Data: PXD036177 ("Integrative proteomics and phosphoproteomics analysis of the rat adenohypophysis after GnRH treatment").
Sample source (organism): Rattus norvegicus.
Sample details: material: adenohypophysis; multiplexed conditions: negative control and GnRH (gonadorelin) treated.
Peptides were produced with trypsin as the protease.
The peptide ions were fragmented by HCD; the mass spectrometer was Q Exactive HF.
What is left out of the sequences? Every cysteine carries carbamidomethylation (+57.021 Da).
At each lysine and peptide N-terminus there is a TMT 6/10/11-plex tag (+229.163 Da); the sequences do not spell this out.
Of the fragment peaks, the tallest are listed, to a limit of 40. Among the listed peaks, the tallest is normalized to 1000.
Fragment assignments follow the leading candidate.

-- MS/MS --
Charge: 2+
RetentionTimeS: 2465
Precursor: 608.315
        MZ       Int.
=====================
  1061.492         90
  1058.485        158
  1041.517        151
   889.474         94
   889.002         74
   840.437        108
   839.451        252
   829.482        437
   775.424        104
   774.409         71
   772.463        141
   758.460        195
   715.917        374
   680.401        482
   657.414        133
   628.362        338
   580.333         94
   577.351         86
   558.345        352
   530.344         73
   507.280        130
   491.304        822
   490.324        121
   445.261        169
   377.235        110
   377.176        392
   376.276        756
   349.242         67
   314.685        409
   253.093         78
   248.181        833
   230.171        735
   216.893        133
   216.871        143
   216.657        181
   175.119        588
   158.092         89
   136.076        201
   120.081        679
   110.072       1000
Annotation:
175.119 y1
377.176 y3
377.235 b1
490.324 b2
577.351 b3
839.451 b5
1041.517 b7
158.092 y1-NH3
349.242 a1
120.081 immonium F
230.171 whole tag
Candidates: {"FISFDSDR": "95%"}
Molecular formula: C52[13C]4H83N12[15N]O17
Intensity explained: 29%
Bonds covered: 5 of 7
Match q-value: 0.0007
Protein: Sorcin (Sri, A0ABK0LNI2)
Organism: Rattus norvegicus
Termini: one end was not made by the enzyme
Order not fixed by the main ion series: F4-D5, S6-D7